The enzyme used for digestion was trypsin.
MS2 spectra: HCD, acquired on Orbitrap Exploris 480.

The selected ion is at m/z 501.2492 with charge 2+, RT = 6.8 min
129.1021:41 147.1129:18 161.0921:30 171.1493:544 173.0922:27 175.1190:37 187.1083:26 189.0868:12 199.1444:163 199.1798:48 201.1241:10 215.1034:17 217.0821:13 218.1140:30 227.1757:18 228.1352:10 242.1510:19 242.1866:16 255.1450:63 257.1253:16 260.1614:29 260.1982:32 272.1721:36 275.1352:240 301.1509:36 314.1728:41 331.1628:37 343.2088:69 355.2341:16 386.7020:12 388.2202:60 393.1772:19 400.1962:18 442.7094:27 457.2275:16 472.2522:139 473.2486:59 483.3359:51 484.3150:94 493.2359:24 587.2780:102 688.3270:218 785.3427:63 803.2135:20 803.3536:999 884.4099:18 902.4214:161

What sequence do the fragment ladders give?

At charge 2+, a precursor m/z of 501.2492 gives a neutral mass of 1000.484 Da.

In the y series, reading runs from the C-terminus and begins at water plus a proton (19.018):
y1 175.1190: +156.1012 = R
y2 272.1721: +97.0531 = P
y3 343.2088: +71.0367 = A
y4 472.2522: +129.0434 = E
y5 587.2780: +115.0258 = D
y6 688.3270: +101.0490 = T
y7 803.3536: +115.0266 = D
y8 902.4214: +99.0678 = V
End of the y ladder to MH+: 99.07 = V

We read the b series from the N-terminus, starting from a proton (1.007):
b2 199.1444: +198.1371 = tentatively V + V
b3 314.1728: +115.0284 = D

The matching peptide is VVDTDEAPR; 1000.483 Da is its calculated mass.

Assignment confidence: high, 99%
Identified fragments: 175.1190 = y1, 272.1721 = y2, 343.2088 = y3, 472.2522 = y4, 587.2780 = y5, 688.3270 = y6, 803.3536 = y7, 902.4214 = y8, 199.1444 = b2, 314.1728 = b3, 255.1450 = y2-NH3, 785.3427 = y7-H2O, 393.1772 = y7-H2O++, 884.4099 = y8-H2O, 442.7094 = y8-H2O++, 171.1493 = a2, 187.1083 = internal VD-CO, 189.0868 = internal DT-CO, 215.1034 = internal VD, 217.0821 = internal DT